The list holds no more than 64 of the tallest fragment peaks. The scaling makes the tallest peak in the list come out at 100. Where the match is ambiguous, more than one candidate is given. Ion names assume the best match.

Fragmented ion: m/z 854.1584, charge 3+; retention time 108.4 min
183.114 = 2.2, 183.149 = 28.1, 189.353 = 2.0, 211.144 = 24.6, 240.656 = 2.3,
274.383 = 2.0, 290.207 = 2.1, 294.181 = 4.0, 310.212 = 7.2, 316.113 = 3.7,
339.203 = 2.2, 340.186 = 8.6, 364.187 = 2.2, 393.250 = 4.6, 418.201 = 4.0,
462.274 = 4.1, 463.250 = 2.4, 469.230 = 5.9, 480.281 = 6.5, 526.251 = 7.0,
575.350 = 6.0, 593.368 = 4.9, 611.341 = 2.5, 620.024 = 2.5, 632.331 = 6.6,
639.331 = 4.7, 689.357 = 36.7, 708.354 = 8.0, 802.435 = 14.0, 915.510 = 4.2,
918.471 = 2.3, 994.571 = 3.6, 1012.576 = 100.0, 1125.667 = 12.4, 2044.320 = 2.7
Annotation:
418.20 y3 +NER
632.33 y5 +TL
689.36 y6 +G
802.44 y7 +I
915.51 y8 +L
1012.58 y9 +P
1125.67 y10 +L
994.57 y9-H2O
183.11 b2-H2O
593.37 b6-H2O
183.15 int(PI-CO)
211.14 int(PI)
310.21 int(PIV)
316.11 int(EEG)
340.19 int(PIE)
639.33 int(PIEEGI)
Putative peptide: LSTPIVPIEEGISVLPLIGTLNER - high
Modified residues: none | Calculated mass: 2559.4524 Da | Precursor error: +0.4 ppm | Bonds covered: 7 of 23 | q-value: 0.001 | Stretches of unproven order: L1-V14, T20-L21, N22-R24

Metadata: Organism: Priestia megaterium NBRC 15308 = ATCC 14581. Sample details: strain: NBRC 15308 (ATCC 14581). Proteins were digested with trypsin. Source instrument: Q Exactive.